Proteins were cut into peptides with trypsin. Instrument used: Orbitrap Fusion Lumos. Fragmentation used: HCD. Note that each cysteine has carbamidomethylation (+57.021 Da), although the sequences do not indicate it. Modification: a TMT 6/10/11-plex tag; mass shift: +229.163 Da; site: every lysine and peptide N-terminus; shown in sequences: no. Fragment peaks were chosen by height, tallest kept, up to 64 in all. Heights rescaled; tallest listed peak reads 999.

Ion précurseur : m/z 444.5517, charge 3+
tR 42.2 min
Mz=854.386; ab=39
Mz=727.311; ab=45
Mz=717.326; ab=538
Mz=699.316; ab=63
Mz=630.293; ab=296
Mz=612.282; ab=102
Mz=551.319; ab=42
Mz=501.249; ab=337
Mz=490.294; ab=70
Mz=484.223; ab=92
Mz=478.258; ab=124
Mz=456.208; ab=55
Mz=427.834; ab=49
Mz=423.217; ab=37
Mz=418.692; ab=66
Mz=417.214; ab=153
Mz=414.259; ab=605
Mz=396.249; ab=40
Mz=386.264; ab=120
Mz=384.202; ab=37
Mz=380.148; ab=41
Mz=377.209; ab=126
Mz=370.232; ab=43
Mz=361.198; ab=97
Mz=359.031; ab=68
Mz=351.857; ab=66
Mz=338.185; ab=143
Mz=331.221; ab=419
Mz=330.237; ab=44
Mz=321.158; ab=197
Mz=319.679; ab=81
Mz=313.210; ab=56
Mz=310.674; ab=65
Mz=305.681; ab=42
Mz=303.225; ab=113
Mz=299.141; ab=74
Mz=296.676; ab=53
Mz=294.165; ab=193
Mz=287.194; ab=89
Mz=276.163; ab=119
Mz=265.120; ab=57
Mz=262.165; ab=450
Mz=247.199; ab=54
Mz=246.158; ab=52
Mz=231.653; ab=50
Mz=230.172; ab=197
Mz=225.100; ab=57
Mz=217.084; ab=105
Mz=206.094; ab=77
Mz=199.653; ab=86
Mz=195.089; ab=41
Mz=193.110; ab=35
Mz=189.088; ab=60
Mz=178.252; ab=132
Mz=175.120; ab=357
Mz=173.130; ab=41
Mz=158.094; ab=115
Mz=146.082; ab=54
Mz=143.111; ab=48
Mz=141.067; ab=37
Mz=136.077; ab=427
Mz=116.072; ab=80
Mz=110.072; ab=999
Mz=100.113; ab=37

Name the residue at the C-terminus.
The residue is arginine (R).

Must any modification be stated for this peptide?
Yes, it carries oxidation on M2.

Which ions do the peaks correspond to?
110.072 H immonium, 136.077 Y immonium, 158.094 y1-NH3, 175.120 y1, 189.088 int SE-CO, 217.084 int SE, 225.100 int HS, 230.172 tag ion, 303.225 a1, 321.158 y2-NH3, 331.221 b1, 338.185 y2, 380.148 int SEY, 414.259 b2-CH4SO, 418.692 y6-H2O++, 423.217 prec-CH4SO+++, 478.258 b2, 484.223 y3-NH3, 501.249 y3, 551.319 b3-CH4SO, 612.282 y4-H2O, 630.293 y4, 699.316 y5-H2O, 717.326 y5, 854.386 y6

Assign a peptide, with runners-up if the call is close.
TM[Oxidation]HSEYYR
Match probability: 99%

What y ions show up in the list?
y1, y2, y3, y4, y5 and y6.

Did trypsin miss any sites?
None present.

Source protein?
S-adenosylmethionine:tRNA ribosyltransferase-isomerase (queA, B8FQV3), residues 223 to 230.